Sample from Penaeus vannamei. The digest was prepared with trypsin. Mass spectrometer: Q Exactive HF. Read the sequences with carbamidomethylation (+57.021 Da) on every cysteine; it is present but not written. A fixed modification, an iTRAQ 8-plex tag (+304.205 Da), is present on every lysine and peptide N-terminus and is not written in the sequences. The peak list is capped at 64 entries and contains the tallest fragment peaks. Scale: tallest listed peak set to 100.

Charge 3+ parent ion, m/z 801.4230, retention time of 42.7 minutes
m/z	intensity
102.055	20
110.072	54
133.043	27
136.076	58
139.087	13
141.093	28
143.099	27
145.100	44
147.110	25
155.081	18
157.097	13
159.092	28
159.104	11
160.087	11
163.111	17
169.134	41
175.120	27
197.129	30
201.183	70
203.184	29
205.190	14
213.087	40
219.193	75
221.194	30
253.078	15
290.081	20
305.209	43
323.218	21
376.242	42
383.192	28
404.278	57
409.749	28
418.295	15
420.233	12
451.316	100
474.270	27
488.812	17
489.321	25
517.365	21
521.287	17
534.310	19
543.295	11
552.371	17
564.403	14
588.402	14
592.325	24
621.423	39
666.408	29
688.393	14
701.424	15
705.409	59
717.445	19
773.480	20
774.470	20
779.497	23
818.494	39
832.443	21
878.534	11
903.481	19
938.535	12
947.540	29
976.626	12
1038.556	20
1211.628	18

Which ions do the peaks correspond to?
451.316,y1
564.403,y2
621.423,y3
1038.556,y6
521.287,b2
592.325,b3
705.409,b4
818.494,b5
947.540,b6
102.055,imm(E)
133.043,imm(C(cam))

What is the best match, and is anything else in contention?
1. TDALLECSAVCEQGLK (prob. 99%)

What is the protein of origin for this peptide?
sphingomyelin phosphodiesterase (C7M84_025418, A0A423TY82), residues 344 to 359.

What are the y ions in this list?
y1, y2, y3 and y6.